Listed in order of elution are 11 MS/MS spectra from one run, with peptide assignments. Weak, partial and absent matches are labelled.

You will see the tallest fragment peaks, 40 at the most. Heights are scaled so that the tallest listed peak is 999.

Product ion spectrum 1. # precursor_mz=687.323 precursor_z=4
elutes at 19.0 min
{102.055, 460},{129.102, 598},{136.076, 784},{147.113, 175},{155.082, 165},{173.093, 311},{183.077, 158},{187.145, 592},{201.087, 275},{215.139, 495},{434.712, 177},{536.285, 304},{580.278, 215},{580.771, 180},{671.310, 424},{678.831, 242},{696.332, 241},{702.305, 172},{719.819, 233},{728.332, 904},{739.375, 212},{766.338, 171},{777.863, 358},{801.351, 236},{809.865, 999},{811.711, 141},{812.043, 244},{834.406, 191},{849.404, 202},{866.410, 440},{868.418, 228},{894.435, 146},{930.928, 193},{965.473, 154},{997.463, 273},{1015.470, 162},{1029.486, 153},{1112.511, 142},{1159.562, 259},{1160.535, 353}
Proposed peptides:
1. EALSKNNEELYNTQM[Oxidation]AKDDFGNAK | confident
Theoretical neutral mass: 2745.2552 Da
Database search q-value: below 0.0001
Neutral mass: 2745.263 Da
Ions assigned: a1 102.055, y1-H2O 129.102, immonium Y 136.076, y1 147.113, a2 173.093, b2-H2O 183.077, b2 201.087, b8-H2O^2 434.712, y5 536.285, y12^2 671.310, y13-CH4SO^2 696.332, y13-NH3^2 719.819, y13^2 728.332, b7-H2O 739.375, y7 766.338, y14-CH4SO^2 777.863, y14-NH3^2 801.351, y14^2 809.865, y21^3 811.711, y21^3 isotope 812.043, y15-CH4SO^2 834.406, y22^3 849.404, y15^2 866.410, b8-H2O 868.418, y8 894.435, y16^2 930.928, y9 965.473, b9-H2O 997.463, b9 1015.470, y10 1112.511

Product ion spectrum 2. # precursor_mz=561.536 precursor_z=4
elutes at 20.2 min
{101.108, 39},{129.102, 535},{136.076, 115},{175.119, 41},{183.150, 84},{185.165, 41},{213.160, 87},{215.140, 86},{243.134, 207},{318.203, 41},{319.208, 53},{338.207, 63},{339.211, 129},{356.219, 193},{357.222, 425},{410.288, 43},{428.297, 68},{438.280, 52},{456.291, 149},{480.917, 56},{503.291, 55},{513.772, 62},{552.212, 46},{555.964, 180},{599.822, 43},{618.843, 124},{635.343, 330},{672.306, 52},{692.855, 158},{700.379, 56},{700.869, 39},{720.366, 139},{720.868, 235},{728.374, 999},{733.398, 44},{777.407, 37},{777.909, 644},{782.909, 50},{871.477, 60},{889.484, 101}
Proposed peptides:
1. KQDGNETAYPIHPSNVMITK | probable
Theoretical neutral mass: 2242.1052 Da
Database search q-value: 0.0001
Neutral mass: 2242.115 Da
Ions assigned: a1 101.108, y1-H2O 129.102, immonium Y 136.076, y9^2 513.772, y11^2 618.843, b6 672.306, y12^2 700.379, y14-H2O^2 777.407, y14-NH3^2 777.909, y8-H2O 871.477, y8 889.484

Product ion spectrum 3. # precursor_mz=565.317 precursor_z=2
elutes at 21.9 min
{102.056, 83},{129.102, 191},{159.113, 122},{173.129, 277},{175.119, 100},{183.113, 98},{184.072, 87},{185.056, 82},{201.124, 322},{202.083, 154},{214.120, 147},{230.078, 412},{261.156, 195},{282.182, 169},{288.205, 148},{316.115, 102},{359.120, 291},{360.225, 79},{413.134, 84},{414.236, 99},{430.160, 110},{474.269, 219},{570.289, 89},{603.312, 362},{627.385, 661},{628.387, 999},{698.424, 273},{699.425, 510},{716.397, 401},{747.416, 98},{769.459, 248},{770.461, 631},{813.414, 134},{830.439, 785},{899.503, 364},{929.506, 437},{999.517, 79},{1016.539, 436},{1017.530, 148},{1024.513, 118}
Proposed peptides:
1. LSVNLENVNK | confident
Theoretical neutral mass: 1128.6139 Da
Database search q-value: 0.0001
Neutral mass: 1128.619 Da
Ions assigned: immonium E 102.056, y1-H2O 129.102, a2 173.129, b2-H2O 183.113, b2 201.124, y2 261.156, b3-H2O 282.182, y3 360.225, b4 414.236, y4 474.269, y5 603.312, y6 716.397, y7-NH3 813.414, y7 830.439, y8 929.506, y9-NH3 999.517, y9 1016.539
Apparently also in the isolation window: NDEAAPLELR, 2+, precursor 564.29. Ions: y1 175.119, b2 230.078, y2 288.205, b3 359.120, b4 430.160, y5 627.385, y6 698.424, y7 769.459

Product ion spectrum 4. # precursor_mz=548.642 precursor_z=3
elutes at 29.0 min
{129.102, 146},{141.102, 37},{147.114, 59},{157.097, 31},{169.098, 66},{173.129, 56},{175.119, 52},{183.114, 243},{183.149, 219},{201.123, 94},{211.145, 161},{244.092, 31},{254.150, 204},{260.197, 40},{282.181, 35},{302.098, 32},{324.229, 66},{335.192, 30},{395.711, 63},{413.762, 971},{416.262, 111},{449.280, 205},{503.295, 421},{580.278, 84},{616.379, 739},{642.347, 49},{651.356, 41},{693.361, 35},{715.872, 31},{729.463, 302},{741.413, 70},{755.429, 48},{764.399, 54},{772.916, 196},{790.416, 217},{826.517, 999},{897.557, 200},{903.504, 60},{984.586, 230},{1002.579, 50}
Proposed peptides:
1. VGDELKVLPINMSTK | confident
Theoretical neutral mass: 1642.8964 Da
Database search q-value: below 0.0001
Neutral mass: 1642.904 Da
Ions assigned: a2 129.102, y1 147.114, b2 157.097, y3 335.192, y7^2 395.711, y5 580.278, b6 642.347, y6 693.361, b7 741.413, y14-NH3^2 764.399, y14^2 772.916, y7 790.416, y8 903.504, y9 1002.579
Apparently also in the isolation window: LSAPILSGAIR, 2+, precursor 549.34. Ions: y1 175.119, b2 201.123, y4 416.262, y5 503.295, y6 616.379, y7 729.463, y8 826.517, y9 897.557, y10 984.586

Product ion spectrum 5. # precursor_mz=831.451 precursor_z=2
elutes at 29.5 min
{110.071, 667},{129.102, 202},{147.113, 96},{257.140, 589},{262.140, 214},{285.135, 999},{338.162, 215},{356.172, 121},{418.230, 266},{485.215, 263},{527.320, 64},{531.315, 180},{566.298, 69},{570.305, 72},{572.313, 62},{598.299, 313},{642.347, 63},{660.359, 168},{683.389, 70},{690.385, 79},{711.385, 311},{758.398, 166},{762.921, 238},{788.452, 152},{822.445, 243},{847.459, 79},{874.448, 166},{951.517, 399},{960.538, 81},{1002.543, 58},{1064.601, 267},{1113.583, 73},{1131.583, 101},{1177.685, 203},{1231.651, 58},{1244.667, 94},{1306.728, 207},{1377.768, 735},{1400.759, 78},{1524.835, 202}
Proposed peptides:
1. HFAELIYKEIGVDK | confident
Theoretical neutral mass: 1660.8825 Da
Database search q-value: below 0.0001
Neutral mass: 1660.887 Da
Ions assigned: immonium H 110.071, y1-H2O 129.102, y1 147.113, a2 257.140, y2 262.140, b2 285.135, b3-H2O 338.162, b3 356.172, y4 418.230, b4 485.215, y5 531.315, b9^2 566.298, a5 570.305, b5 598.299, y6-H2O 642.347, y6 660.359, a6 683.389, b6 711.385, b13^2 758.398, y13^2 762.921, y7 788.452, p-H2O^2 822.445, b7 874.448, y8 951.517, b8 1002.543, y9 1064.601, b9-H2O 1113.583, b9 1131.583, y10 1177.685, b10 1244.667, y11 1306.728, y12 1377.768, b12 1400.759, y13 1524.835

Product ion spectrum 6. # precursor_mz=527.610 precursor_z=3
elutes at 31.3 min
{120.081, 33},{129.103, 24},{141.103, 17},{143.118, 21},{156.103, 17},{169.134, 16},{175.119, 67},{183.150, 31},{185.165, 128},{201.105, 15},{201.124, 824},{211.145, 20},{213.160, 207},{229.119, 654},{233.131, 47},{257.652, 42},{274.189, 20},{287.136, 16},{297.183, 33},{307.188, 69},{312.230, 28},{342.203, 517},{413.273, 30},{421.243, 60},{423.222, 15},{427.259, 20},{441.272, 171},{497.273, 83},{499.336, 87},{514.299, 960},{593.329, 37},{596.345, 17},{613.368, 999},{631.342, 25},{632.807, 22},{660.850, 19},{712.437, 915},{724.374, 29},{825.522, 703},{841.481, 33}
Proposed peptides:
1. M[Oxidation]IPKEEIMGIFEK | likely
2. MIPKEEIM[Oxidation]GIFEK | unlikely
Neutral mass: 1579.808 Da
Ions assigned (best match): immonium F 120.081, y1-H2O 129.103, a2 233.131, y3 423.222, y5 593.329, y11^2 660.850, y6 724.374
Apparently also in the isolation window: DILVVPIER, 2+, precursor 527.32. Ions: y1 175.119, b2 229.119, b3 342.203, b4 441.272, y4 514.299, y5 613.368, y6 712.437, y7 825.522

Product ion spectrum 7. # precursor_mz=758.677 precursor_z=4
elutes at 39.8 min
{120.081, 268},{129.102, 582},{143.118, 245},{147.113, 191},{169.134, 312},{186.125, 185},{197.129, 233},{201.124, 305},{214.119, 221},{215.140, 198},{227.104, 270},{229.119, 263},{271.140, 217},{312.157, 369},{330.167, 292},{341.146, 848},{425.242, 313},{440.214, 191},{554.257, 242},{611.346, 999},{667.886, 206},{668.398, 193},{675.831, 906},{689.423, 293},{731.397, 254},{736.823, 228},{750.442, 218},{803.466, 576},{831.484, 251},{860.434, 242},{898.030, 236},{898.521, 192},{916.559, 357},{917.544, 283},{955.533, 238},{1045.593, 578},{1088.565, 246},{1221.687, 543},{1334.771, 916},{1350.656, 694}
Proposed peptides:
1. PVAALIREEIEIPENVNVEINGSTVVVK | probable
Theoretical neutral mass: 3030.6601 Da
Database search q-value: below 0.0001
Neutral mass: 3030.679 Da
Ions assigned: y1-H2O 129.102, y1 147.113, a2 169.134, b2 197.129, int(PEN) 341.146, int(PENV) 440.214, int(PENVN) 554.257, b11^2 611.346, b12^2 667.886, y7 689.423, y8 803.466, y10 1045.593, b11 1221.687, b12 1334.771

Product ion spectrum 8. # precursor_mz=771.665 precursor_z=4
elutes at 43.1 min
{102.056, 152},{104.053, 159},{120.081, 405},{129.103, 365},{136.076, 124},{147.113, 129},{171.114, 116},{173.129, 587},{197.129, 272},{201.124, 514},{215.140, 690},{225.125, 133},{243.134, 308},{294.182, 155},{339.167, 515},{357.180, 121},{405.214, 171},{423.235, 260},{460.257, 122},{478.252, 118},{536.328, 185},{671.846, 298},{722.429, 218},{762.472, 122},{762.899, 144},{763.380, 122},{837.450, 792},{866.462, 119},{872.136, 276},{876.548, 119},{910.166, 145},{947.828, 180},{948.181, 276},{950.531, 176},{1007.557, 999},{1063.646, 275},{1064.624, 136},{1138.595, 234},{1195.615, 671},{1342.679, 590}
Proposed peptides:
1. EINLGTDHIQGEDGKSINVSTIEIILFK | probable
Theoretical neutral mass: 3082.6186 Da
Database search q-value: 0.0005
Neutral mass: 3082.631 Da
Ions assigned: a1 102.056, immonium F 120.081, y1-H2O 129.103, y1 147.113, a2 215.140, b2-H2O 225.125, b2 243.134, y2 294.182, b3-H2O 339.167, b3 357.180, y6 762.472, y24^3 872.136, y26^3 947.828, y9 1063.646
Apparently also in the isolation window: TVFGMGIDSVIFTR, 2+, precursor 771.91. Ions: b2 201.124, b4 405.214, y3 423.235, y7 837.450, y8 950.531, y9 1007.557, y10 1138.595, y11 1195.615, y12 1342.679

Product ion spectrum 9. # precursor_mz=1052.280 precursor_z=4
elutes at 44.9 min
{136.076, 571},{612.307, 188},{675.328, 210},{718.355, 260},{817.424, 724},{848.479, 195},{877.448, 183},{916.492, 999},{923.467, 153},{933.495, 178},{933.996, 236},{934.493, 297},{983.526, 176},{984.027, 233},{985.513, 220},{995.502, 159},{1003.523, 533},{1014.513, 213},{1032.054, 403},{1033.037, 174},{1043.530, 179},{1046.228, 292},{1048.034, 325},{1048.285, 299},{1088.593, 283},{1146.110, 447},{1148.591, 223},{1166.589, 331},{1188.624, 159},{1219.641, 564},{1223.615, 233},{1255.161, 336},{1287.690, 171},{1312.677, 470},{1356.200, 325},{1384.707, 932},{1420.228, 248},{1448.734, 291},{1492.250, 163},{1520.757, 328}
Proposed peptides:
1. ADDRIFVVSYGSGAGSDAFDITVTDRISEVVDKEITTEK | probable
Theoretical neutral mass: 4205.0652 Da
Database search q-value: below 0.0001
Neutral mass: 4205.091 Da
Ions assigned: immonium Y 136.076, b11^2 612.307, b13-H2O^2 675.328, b6 718.355, b7 817.424, y7 848.479, b8 916.492, y25^3 923.467, b9-H2O 985.513, b9 1003.523, y18^2 1032.054, p-NH3^4 1048.034, p-NH3^4 isotope 1048.285, y19^2 1088.593, y20^2 1146.110, b10-H2O 1148.591, b10 1166.589, y21^2 1219.641, b11 1223.615, y22^2 1255.161, y23^2 1312.677, y24^2 1356.200, y25^2 1384.707, y26^2 1420.228, y27^2 1448.734, y28^2 1492.250, y29^2 1520.757

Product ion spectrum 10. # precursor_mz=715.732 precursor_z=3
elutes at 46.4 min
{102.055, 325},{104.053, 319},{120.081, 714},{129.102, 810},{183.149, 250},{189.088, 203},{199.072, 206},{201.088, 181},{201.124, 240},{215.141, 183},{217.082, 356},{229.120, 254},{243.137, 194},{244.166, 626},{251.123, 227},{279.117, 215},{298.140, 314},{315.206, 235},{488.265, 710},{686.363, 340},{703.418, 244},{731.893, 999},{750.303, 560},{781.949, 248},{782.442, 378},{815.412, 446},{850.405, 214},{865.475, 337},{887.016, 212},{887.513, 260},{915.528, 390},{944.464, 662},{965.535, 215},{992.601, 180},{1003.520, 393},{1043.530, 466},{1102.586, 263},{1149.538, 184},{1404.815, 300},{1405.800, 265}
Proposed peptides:
1. DTVGPIGTPAMIFFVNKLPK | probable
Theoretical neutral mass: 2144.1704 Da
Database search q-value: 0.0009
Neutral mass: 2144.174 Da
Ions assigned: immonium M 104.053, immonium F 120.081, y1-H2O 129.102, a2 189.088, b2-H2O 199.072, b2 217.082, y2 244.166, b3-H2O 298.140, y14^2 781.949, y16^2 887.016, y16^2 isotope 887.513, y17^2 915.528, y8 992.601, y12 1404.815
Apparently also in the isolation window: EKIFADLEGVVEEELEAPK, 3+, precursor 715.70. Ions: y3 315.206, y8 944.464, b9 1003.520, y9 1043.530, b10 1102.586

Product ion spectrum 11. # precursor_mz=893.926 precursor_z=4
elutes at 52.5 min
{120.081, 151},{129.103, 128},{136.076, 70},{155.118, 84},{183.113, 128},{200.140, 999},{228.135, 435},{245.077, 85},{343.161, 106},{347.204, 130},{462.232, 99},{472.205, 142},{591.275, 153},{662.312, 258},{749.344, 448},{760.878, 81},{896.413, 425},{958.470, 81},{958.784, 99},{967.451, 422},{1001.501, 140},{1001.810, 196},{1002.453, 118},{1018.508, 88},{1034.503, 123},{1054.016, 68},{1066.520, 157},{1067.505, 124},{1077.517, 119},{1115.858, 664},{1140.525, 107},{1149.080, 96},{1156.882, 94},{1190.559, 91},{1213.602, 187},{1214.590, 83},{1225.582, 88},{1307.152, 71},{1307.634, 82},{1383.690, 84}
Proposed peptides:
1. NLDEVEEMGMKAVEYAKDHGLFVAFSAEDATR | confident
Theoretical neutral mass: 3571.6599 Da
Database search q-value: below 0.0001
Neutral mass: 3571.675 Da
Ions assigned: immonium F 120.081, immonium Y 136.076, a2 200.140, b2 228.135, int(DE) 245.077, b3 343.161, y3 347.204, y4 462.232, b4 472.205, y5 591.275, y6 662.312, y7 749.344, y14^2 760.878, y8 896.413, y26^3 958.470, y9 967.451, y28^3 1034.503, y10 1066.520, y29^3 1077.517, y30^3 1115.858, y21^2 1149.080, y11 1213.602, y24^2 1307.152, y13 1383.690

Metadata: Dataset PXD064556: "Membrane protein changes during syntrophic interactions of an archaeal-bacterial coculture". Species listed for the study: Nitratidesulfovibrio vulgaris str. Hildenborough and Methanococcus maripaludis S2. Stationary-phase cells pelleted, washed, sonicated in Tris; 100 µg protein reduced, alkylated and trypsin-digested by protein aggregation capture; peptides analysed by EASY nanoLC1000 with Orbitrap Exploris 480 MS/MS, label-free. Sample details: treatment: monoculture; material: whole cells; medium: CCMA medium, anaerobic, 37 °C; time: stationary phase. Proteins were digested with trypsin. Recorded with HCD fragmentation (instrument: Orbitrap Exploris 480).